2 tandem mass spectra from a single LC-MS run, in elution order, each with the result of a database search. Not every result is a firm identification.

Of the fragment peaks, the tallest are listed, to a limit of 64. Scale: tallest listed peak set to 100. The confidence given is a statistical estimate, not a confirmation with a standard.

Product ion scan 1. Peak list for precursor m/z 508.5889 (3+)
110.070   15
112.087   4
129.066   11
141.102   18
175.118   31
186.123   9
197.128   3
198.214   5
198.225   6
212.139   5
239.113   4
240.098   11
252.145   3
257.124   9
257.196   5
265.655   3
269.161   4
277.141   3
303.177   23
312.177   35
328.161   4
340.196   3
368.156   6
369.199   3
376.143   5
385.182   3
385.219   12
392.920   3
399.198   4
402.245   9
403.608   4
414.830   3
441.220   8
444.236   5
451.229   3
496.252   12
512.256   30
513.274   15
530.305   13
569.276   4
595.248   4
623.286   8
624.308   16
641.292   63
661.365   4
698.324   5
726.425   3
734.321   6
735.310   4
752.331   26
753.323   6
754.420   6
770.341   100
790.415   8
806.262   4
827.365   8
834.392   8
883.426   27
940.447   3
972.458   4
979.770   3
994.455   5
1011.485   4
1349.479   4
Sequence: (+57.02)-KAQQQIEEAEHR - favoured, 75%
What each peak is:
110.070: imm(H)
112.087: imm(R-NH3)
175.118: y1
186.123: b1
257.124: internal-QQ
312.177: y2
328.161: internal-AQQ
369.199: b6-NH3^2+
385.182: internal-QQQ
385.219: b3
441.220: y3
496.252: b4-NH3
512.256: y4
513.274: b4
623.286: y5-H2O
624.308: b5-NH3
641.292: y5
726.425: a6
752.331: y6-H2O
754.420: b6
770.341: y6
883.426: y7
994.455: y8-NH3
1011.485: y8

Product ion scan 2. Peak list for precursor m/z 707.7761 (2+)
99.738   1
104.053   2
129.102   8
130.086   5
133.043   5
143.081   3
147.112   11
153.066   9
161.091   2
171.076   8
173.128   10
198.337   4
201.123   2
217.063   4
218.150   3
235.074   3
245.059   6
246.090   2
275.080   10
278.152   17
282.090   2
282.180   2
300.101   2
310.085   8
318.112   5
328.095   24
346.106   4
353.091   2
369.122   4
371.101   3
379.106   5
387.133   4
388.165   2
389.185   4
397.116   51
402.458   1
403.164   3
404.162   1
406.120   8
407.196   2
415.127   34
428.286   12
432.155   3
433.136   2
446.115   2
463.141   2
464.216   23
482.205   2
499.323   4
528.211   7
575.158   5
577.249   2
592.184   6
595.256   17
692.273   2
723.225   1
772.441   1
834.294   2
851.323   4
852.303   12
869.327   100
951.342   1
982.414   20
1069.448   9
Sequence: C(+39.99)TTSIC(+57.02)NMGEMK - favoured, 75%
What each peak is:
104.053: imm(M)
129.102: y1-H2O
130.086: y1-NH3
133.043: imm(C(cam))
147.112: y1
173.128: internal-SI-CO
201.123: internal-SI
217.063: a2
245.059: b2
246.090: internal-NM
275.080: internal-C(+57.02)N
278.152: y2
318.112: a3
328.095: b3-H2O
346.106: b3
388.165: internal-IC(+57.02)N
389.185: y3-H2O
406.120: internal-C(+57.02)NM
407.196: y3
415.127: b4-H2O
432.155: internal-NMGE
433.136: b4
463.141: internal-C(+57.02)NMG
464.216: y4
528.211: b5-H2O
577.249: y5-H2O
595.256: y5
692.273: y6-NH3
851.323: y7-H2O
852.303: y7-NH3
869.327: y7
951.342: b8
982.414: y8
1069.448: y9

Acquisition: This sample is of Schistosoma mansoni origin. Experimental condition: material: esophageal fragment of adult worm; time: adult, 45 days after mouse infection. The protease used was trypsin. MS used: Q Exactive HF.